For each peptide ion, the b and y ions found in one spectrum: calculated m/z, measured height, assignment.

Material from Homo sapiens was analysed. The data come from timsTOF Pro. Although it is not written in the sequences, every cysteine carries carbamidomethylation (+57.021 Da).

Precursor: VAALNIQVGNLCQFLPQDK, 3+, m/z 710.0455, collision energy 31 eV
242.150 3491 = b(3),
355.234 1960 = b(4),
390.198 2235 = y(3),
469.277 2157 = b(5),
487.251 10000 = y(4),
518.250 3530 = y(8)^2+,
574.792 1921 = y(9)^2+,
582.361 3059 = b(6),
600.335 2432 = y(5),
710.420 5176 = b(7),
747.404 2705 = y(6),
809.488 2471 = b(8),
875.462 3569 = y(7),
980.552 2079 = b(10),
1035.493 2040 = y(8),
1093.636 1333 = b(11),
1148.577 1530 = y(9),
1253.667 823 = b(12),
1262.620 1216 = y(10),
1418.710 392 = y(12)

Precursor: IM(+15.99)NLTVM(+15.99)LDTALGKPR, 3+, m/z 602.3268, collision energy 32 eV
261.127 2942 = b(2),
272.172 3284 = y(2),
375.170 5342 = b(3),
400.267 3726 = y(3),
457.288 9463 = y(4),
488.254 2991 = b(4),
559.305 2793 = y(10)^2+,
570.372 10000 = y(5),
589.301 4656 = b(5),
608.840 3774 = y(11)^2+,
641.409 3970 = y(6),
659.363 5098 = y(12)^2+,
688.370 2402 = b(6),
715.905 3284 = y(13)^2+,
742.457 3088 = y(7),
772.927 1372 = y(14)^2+,
835.405 2744 = b(7),
846.445 2793 = y(15)^2+,
857.484 3333 = y(8),
970.568 1666 = y(9),
1117.603 1030 = y(10),
1317.719 1765 = y(12)

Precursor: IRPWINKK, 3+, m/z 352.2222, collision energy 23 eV
270.192 3513 = b(2),
275.208 4189 = y(2),
367.245 2634 = b(3),
389.251 4595 = y(3),
471.288 7163 = y(7)^2+,
502.335 7231 = y(4),
553.325 10000 = b(4),
688.414 6689 = y(5),
780.452 1487 = b(6),
785.467 3176 = y(6)

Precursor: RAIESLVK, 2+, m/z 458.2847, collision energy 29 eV
246.181 3442 = y(2),
341.230 1188 = b(3),
446.297 2418 = y(4),
470.272 4836 = b(4),
557.304 10000 = b(5),
670.388 8154 = b(6),
688.424 1885 = y(6),
759.461 2583 = y(7),
769.457 5244 = b(7)

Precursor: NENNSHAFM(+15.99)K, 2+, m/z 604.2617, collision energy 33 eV
244.093 5000 = b(2),
512.254 3953 = y(4),
649.313 806 = y(5),
696.270 3708 = b(6),
736.345 10000 = y(6),
850.388 7017 = y(7),
914.375 1854 = b(8),
964.431 3872 = y(8)